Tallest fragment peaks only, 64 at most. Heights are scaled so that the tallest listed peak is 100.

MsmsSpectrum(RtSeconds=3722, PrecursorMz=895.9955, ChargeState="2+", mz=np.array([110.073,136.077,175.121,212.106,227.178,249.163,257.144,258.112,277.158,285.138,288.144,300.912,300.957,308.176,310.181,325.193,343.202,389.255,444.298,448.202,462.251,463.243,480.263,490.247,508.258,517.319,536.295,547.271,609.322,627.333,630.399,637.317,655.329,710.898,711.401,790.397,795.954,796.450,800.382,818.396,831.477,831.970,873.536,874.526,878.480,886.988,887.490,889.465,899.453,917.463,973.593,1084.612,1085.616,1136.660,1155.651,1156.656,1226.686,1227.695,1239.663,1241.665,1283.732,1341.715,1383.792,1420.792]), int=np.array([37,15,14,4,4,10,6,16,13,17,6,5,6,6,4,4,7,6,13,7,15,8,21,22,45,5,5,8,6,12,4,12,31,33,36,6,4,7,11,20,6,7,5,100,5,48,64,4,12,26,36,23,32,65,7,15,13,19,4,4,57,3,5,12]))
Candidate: EAGLHFYVPFLQTIR (prob. 0.99)
Calculated monoisotopic mass: 1789.9515 Da
Mass error: +13.9 ppm
Explained intensity: 78%
Bond coverage: 12 of 14
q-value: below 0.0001
From protein: SPFH domain-containing protein (KIJ07_06450, A0ABS7V524)
Location: 26-40
Organism: Leuconostoc gelidum
Neutral mass: 1789.976 Da
Residues whose order the peaks leave open: P9-F10, T13-I14
Assignments: {"y7": 874.53, "y9": 1136.66, "parent-H2O^2+ iso1": 887.49, "y10": 1283.73, "parent-H2O^2+": 886.99, "b5": 508.26, "imm(H)": 110.07, "y8": 973.59, "y11^2+ iso1": 711.40, "y11^2+": 710.90, "b6": 655.33, "b8": 917.46, "b5-H2O": 490.25, "a5": 480.26, "b7": 818.40, "HF internal": 285.14, "b3": 258.11, "imm(Y)": 136.08, "y1": 175.12, "y11": 1420.79, "a6": 627.33, "b8-H2O": 899.45, "b6-H2O": 637.32, "b7-H2O": 800.38, "HFYV internal": 547.27, "LQT internal": 343.20, "HFY internal": 448.20, "y13^2+ iso1": 796.45, "a7": 790.40, "GLH internal": 308.18, "HF-CO internal": 257.14, "y14^2+": 831.48, "y3": 389.26, "y4": 517.32, "a8": 889.47, "y5": 630.40, "LQT-H2O internal": 325.19, "y13^2+": 795.95}
Another precursor seems to contribute: YLMGVAAPDSLIDGVIR/2 at m/z 895.49, with b2 277.16, y4 444.30, y10 1084.61, y11 1155.65, y12 1226.69

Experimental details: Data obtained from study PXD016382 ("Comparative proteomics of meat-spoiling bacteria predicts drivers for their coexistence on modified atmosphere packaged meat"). Sample details: material: bacterial cells; medium: meat simulation medium; time: exponential growth phase. Enzyme used for proteolysis: trypsin. Run on Q Exactive HF-X, fragmented with HCD.